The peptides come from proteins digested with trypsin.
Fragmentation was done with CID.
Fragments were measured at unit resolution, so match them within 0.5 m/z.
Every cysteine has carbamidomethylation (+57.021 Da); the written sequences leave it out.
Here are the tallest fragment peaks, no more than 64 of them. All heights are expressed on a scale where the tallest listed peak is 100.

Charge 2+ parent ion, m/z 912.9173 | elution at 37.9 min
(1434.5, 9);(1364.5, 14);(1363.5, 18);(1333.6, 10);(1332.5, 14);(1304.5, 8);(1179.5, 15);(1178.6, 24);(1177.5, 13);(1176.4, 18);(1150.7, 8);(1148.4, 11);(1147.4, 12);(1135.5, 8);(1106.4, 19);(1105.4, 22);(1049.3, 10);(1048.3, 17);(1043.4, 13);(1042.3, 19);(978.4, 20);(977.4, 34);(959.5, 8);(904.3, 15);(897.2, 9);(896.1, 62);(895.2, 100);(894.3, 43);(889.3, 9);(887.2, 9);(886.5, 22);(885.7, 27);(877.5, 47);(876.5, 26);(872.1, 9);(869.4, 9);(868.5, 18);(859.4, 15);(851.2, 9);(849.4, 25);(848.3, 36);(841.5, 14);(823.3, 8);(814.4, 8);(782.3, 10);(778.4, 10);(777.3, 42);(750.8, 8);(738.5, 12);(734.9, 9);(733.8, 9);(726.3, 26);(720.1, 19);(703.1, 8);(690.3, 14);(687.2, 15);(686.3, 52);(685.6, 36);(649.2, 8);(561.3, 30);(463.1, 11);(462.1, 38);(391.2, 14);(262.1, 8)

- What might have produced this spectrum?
  VYEEQAQEASEVAESR (prob. 99%)

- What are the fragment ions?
  262.1 y2 | 391.2 y3 | 462.1 y4 | 561.3 y5 | 690.3 y6 | 777.3 y7 | 977.4 y9 | 1105.4 y10 | 1176.4 y11 | 1304.5 y12 | 649.2 b5 | 720.1 b6 | 1048.3 b9 | 1135.5 b10 | 1363.5 b12 | 1434.5 b13 | 703.1 b6-NH3 | 848.3 y8 or b7 | 463.1 y4 iso1 | 778.4 y7 iso1 | 978.4 y9 iso1 | 1049.3 b9 iso1 | 1106.4 y10 iso1 | 1177.5 y11 iso1 | 1364.5 b12 iso1

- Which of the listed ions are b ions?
  b5, b6, b9, b10, b12 and b13.

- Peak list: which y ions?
  y2, y3, y4, y5, y6, y7, y9, y10, y11 and y12.

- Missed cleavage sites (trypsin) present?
  It has none.